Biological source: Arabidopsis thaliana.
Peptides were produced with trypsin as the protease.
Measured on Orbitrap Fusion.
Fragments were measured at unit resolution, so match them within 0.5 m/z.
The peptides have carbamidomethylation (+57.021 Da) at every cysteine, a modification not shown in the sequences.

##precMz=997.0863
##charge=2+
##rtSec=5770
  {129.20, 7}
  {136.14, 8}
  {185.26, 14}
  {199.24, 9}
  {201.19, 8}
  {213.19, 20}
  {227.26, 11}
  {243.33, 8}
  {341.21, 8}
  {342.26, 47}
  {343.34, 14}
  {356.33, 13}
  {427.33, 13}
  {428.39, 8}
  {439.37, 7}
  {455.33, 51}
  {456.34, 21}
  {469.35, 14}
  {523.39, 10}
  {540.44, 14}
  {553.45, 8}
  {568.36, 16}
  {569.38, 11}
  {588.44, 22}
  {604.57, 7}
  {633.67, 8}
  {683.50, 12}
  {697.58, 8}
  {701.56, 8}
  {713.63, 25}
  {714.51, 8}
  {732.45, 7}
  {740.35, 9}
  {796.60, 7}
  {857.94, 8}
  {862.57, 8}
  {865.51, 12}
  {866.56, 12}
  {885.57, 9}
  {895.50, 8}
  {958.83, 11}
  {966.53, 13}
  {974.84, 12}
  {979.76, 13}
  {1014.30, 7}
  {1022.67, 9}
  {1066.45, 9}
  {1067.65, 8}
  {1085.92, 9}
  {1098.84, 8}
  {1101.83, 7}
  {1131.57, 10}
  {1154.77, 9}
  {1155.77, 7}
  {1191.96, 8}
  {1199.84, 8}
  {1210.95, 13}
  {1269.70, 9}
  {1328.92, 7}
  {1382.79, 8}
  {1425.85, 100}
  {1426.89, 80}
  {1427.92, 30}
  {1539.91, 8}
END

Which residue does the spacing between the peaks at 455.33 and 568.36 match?
The residue matching the gap of 113.03 is leucine or isoleucine (L/I), residue mass 113.08.

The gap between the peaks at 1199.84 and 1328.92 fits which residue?
The distance between the peaks is 129.08, which fits the residue mass of glutamate (E), 129.04.

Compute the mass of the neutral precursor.
1992.158 Da = 2 × (m/z − 1.00728).

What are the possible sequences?
LVELLPENSLAIISSAPVK, probability 99%

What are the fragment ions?
y6+ at 588.44 | y7+ at 701.56 | y9+ at 885.57 | y12+ at 1199.84 | y13+ at 1328.92 | y14+ at 1425.85 | y14++ at 713.63 | b2+ at 213.19 | b3+ at 342.26 | b4+ at 455.33 | b5+ at 568.36 | y1-H2O+ at 129.20 | y7-H2O+ at 683.50 | y8-H2O+ at 796.60 | a2+ at 185.26 | a4+ at 427.33 | a5+ at 540.44 | b4+ M+1 at 456.34 | y14+ M+1 at 1426.89

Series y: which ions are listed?
y6, y7, y9, y12, y13 and y14.

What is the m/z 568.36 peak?
The ion b5+ accounts for m/z 568.36: the first 5 residues (LVELL), charge 1+.